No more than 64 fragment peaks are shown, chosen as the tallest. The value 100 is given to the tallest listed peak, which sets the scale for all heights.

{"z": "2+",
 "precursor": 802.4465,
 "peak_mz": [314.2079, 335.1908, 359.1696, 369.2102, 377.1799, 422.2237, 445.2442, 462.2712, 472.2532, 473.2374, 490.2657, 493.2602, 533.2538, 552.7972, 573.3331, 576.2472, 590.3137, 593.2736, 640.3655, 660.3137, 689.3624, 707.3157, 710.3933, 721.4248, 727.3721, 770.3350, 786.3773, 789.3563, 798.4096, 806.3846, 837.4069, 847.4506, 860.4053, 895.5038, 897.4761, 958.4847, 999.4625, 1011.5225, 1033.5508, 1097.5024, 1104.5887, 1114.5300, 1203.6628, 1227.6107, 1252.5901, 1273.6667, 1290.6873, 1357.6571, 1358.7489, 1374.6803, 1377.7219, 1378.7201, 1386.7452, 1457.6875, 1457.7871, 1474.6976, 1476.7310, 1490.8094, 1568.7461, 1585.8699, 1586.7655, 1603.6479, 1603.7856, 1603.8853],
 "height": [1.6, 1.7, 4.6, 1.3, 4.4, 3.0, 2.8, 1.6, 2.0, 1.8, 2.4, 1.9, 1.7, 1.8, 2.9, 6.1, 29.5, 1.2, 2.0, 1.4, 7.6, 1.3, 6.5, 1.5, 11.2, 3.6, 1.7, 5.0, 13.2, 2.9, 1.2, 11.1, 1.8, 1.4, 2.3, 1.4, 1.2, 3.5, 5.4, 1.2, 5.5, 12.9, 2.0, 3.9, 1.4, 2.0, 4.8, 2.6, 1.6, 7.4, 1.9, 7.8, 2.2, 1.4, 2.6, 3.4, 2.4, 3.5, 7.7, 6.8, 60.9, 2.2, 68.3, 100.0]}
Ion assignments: 573.3331 (y6), 710.3933 (y7), 847.4506 (y8), 1033.5508 (y10), 1104.5887 (y11), 552.7972 (y11^2), 1203.6628 (y12), 1290.6873 (y13), 1377.7219 (y14), 689.3624 (y14^2), 1490.8094 (y15), 314.2079 (b3), 1273.6667 (b13), 1386.7452 (b14), 1457.7871 (b15), 640.3655 (b7-18), 1358.7489 (a14), 1603.8853 (precursor)
Interpretation: LISSVASVHHANGLAK
Estimated confidence: highly likely, 90%
Other contenders: -
Modified residues: none
Formula: C70H118N22O21
Calculated monoisotopic mass: 1602.8842 Da
Error: -3.6 ppm
Intensity explained: 35%
Protein match: Cullin-4B (Cul4b, A2A432)
Residues: 220-235
Peptide ends: one end was not made by the enzyme

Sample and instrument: The sample is from Mus musculus. Digestion enzyme: trypsin. The mass spectrometer used for acquisition was timsTOF Pro. The software merged each recognised isotope cluster into one peak at charge 1.